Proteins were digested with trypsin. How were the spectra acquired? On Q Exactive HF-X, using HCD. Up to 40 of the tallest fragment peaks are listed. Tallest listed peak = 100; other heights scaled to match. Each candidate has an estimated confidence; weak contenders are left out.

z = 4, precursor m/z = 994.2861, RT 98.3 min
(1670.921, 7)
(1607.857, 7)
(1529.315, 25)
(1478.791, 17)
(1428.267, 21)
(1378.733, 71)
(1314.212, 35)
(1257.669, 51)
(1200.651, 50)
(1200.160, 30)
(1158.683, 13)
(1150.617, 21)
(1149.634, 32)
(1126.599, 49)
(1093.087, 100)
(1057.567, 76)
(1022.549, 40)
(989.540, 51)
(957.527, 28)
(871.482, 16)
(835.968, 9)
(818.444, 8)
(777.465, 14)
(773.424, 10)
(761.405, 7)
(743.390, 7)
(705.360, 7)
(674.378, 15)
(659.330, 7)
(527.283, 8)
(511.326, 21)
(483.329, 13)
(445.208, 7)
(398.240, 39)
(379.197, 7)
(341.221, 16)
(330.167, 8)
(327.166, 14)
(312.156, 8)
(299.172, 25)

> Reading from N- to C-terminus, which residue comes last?
R (arginine).

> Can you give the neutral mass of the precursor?
3973.115 Da, obtained as 4 × (m/z − 1.00728).

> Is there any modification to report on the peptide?
No, none.

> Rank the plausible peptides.
VIQGLYSGVTTVELDTLAAETAATLTTKHPDYAILAAR [very strong]

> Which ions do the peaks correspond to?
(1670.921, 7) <y15>
(1607.857, 7) <?>
(1529.315, 25) <y29 2+>
(1478.791, 17) <y28 2+>
(1428.267, 21) <y27 2+>
(1378.733, 71) <y26 2+>
(1314.212, 35) <y25 2+>
(1257.669, 51) <y24 2+>
(1200.651, 50) <b12-H2O>
(1200.160, 30) <y23 2+>
(1158.683, 13) <?>
(1150.617, 21) <?>
(1149.634, 32) <y22 2+>
(1126.599, 49) <y10>
(1093.087, 100) <y21 2+>
(1057.567, 76) <y20 2+>
(1022.549, 40) <?>
(989.540, 51) <y9>
(957.527, 28) <y18 2+>
(871.482, 16) <y16 2+>
(835.968, 9) <y15 2+>
(818.444, 8) <b8>
(777.465, 14) <y7>
(773.424, 10) <?>
(761.405, 7) <?>
(743.390, 7) <?>
(705.360, 7) <?>
(674.378, 15) <b6>
(659.330, 7) <?>
(527.283, 8) <?>
(511.326, 21) <b5>
(483.329, 13) <a5>
(445.208, 7) <?>
(398.240, 39) <b4>
(379.197, 7) <?>
(341.221, 16) <b3>
(330.167, 8) <int(TVE)>
(327.166, 14) <?>
(312.156, 8) <int(TVE-H2O)>
(299.172, 25) <int(IQG)>

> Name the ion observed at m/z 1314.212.
What appears at m/z 1314.212 is y25 2+, namely the last 25 residues (LDTLAAETAATLTTKHPDYAILAAR), charge 2+.

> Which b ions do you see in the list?
b3, b4, b5, b6 and b8.

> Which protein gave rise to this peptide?
Ribonucleoside-diphosphate reductase large subunit (Rrm1, P07742), residues 43 to 80.